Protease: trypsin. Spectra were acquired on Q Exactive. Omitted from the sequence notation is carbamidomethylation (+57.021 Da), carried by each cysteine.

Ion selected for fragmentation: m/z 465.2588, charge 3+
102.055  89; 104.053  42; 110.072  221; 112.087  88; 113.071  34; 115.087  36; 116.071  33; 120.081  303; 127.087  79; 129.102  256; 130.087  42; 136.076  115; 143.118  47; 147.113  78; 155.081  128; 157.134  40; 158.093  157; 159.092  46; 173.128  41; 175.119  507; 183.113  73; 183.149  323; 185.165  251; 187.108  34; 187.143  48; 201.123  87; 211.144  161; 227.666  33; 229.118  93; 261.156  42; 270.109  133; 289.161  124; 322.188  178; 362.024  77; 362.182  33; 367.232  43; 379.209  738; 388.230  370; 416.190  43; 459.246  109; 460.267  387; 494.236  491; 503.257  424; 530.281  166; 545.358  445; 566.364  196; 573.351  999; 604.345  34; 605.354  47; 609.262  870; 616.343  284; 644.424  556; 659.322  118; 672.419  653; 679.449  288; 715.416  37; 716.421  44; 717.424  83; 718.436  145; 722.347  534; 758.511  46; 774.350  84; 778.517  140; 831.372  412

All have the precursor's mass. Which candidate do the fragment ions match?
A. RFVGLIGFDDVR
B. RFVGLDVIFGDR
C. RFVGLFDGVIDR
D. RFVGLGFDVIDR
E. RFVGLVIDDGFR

Candidate E. b and y ion matches: 3 for A, 4 for B, 3 for C, 3 for D and 9 for E.

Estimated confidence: very strong, 99%
Fragment annotation: R-NH3 immonium 112.087, F immonium 120.081, y1-NH3 158.093, y1 175.119, internal-ID-CO 201.123, internal-ID 229.118, y2 322.188, y3-NH3 362.182, y3 379.209, b4 460.267, y4 494.236, a5 545.358, b5 573.351, y5 609.262, a6 644.424, b6 672.419, y6 722.347